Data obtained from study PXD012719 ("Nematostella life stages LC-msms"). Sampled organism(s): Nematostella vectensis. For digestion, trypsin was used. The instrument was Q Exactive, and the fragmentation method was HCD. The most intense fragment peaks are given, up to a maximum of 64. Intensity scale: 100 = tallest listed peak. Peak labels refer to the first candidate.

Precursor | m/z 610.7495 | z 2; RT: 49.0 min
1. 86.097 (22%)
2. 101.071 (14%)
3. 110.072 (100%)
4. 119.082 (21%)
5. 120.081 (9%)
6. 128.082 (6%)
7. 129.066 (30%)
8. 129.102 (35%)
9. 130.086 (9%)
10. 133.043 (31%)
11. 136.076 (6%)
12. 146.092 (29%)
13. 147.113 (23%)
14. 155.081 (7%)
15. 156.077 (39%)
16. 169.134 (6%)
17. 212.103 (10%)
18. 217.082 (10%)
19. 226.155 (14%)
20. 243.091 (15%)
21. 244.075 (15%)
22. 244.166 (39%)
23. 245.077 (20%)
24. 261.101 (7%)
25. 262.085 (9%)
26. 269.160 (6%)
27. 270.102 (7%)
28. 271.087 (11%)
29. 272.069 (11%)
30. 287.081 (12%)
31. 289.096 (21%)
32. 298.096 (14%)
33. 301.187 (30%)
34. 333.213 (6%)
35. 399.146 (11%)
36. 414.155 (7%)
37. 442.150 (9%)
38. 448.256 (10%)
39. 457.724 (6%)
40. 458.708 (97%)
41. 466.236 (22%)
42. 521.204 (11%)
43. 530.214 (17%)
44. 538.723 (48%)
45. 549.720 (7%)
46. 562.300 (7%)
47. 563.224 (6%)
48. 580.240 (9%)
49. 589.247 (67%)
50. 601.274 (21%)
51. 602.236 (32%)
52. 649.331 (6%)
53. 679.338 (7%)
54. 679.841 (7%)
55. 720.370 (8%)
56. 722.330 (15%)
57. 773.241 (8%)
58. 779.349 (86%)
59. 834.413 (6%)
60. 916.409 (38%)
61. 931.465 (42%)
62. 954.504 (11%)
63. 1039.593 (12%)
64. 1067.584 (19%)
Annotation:
110.072: H immonium
120.081: F immonium
129.102: y1-H2O
130.086: y1-NH3
133.043: C(cam) immonium
147.113: y1
155.081: int. GP
226.155: y2-H2O
244.166: y2
270.102: int. C(+57.02)H-CO
287.081: b2-H2O
298.096: int. C(+57.02)H
301.187: y3
414.155: a3
442.150: b3
448.256: y4
458.708: y8(2+)
530.214: y9-NH3(2+)
538.723: y9(2+)
562.300: y5
602.236: precursor-NH3(2+)
722.330: y6
773.241: b6
779.349: y7
916.409: y8
Best match: (+43.01)-TC(+57.02)HGC(+57.02)NFGPK, probability 90%
Elemental formula: C49H73N17O16S2 | Theoretical neutral mass: 1219.4863 Da | Intensity explained: 54% | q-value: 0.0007 | Neutral mass: 1219.484 Da